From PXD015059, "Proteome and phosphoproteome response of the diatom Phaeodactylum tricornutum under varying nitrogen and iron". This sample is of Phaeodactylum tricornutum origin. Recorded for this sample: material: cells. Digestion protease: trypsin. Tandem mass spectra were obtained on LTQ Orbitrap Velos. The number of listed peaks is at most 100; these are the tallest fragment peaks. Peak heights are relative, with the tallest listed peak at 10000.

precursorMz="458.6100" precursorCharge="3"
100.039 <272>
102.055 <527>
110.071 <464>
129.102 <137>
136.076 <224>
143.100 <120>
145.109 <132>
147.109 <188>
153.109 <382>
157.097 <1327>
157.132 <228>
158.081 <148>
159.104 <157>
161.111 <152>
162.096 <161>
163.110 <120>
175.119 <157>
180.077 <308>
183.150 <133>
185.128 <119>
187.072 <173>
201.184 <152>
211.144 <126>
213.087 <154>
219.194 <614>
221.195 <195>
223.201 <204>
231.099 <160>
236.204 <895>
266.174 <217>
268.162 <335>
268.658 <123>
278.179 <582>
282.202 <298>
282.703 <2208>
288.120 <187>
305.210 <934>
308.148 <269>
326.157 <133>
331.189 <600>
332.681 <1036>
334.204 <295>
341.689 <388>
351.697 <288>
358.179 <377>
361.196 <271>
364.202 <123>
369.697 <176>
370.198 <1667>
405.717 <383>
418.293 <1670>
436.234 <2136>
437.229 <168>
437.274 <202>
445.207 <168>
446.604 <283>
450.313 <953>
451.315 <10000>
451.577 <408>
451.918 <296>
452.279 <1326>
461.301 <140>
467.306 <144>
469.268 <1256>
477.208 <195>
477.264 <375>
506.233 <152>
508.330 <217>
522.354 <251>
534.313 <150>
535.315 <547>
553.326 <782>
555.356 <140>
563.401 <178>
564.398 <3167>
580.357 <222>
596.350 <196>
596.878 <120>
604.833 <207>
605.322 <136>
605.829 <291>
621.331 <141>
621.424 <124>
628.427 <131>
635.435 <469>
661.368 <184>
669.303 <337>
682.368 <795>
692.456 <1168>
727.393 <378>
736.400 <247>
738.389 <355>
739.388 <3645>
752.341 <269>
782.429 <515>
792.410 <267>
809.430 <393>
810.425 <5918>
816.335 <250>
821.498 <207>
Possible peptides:
1. (+304.21)-FTEGAIK(+304.21), 99%
Monoisotopic mass: 1372.8176 Da
Share of listed intensity explained: 54%
Cleavages seen: 6 of 6
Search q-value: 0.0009
Source protein: ATP-dependent clp protease ATP-binding subunit (clpC, A0A6B9XNB8)
Position in protein: 5-11
Fragment annotation:
- 451.315: y1
- 564.398: y2
- 282.703: y2++
- 635.435: y3
- 692.456: y4
- 821.498: y5
- 452.279: b1
- 553.326: b2
- 682.368: b3
- 739.388: b4
- 810.425: b5
- 535.315: b2-H2O
- 792.410: b5-H2O
- 782.429: a5
- 157.132: AI-CO internal
- 185.128: AI internal
- 187.072: EG internal
- 102.055: immonium E
- 305.210: whole tag